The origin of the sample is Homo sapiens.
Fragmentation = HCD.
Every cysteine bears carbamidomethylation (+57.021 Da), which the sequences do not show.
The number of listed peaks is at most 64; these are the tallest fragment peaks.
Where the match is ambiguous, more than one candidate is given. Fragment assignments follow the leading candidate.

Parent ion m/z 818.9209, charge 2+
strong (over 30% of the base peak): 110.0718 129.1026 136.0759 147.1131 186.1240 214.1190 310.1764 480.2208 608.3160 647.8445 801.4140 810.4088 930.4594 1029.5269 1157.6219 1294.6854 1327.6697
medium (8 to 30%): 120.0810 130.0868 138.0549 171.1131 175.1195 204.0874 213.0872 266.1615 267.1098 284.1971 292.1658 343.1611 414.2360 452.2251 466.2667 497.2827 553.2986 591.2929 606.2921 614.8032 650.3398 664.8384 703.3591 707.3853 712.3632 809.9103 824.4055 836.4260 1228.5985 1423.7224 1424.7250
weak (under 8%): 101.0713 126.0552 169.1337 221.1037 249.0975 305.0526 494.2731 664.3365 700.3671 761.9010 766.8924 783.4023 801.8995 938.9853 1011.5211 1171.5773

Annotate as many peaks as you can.
147.1131 y1 +K, 310.1764 y2 +Y, 466.2667 y4 +GV, 553.2986 y5 +S, 700.3671 y6 +F, 801.4140 y7 +T, 930.4594 y8 +E, 1029.5269 y9 +V, 1157.6219 y10 +K, 1294.6854 y11 +H, 647.8445 y11^2, 1423.7224 y12 +E, 712.3632 y12^2, 761.9010 y13^2 +V, 214.1190 b2 +NV, 343.1611 b3 +E, 480.2208 b4 +H, 608.3160 b5 +K, 707.3853 b6 +V, 836.4260 b7 +E, 1171.5773 b10 +TFS, 1228.5985 b11 +G, 614.8032 b11^2, 1327.6697 b12 +V, 664.3365 b12^2, 129.1026 y1-H2O, 130.0868 y1-NH3, 292.1658 y2-H2O, 783.4023 y7-H2O, 1011.5211 y9-H2O, 703.3591 y12-H2O^2, 591.2929 b5-NH3, 606.2921 b11-NH3^2, 186.1240 a2, 452.2251 a4, 809.9103 parent-H2O^2, 810.4088 parent-NH3^2, 249.0975 internal-EH-H2O, 266.1615 internal-HK, 267.1098 internal-EH, 494.2731 internal-VEHK, 110.0718 imm. H, 120.0810 imm. F, 136.0759 imm. Y, 1424.7250 y12 isotope

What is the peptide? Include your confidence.
* NVEHKVETFSGVYK - 0.99

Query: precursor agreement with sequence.
The computed m/z is 818.9201; the error is therefore +1.0 ppm.

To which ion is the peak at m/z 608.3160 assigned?
Identity of m/z 608.3160: b5 - the first 5 residues (NVEHK), charge 1+.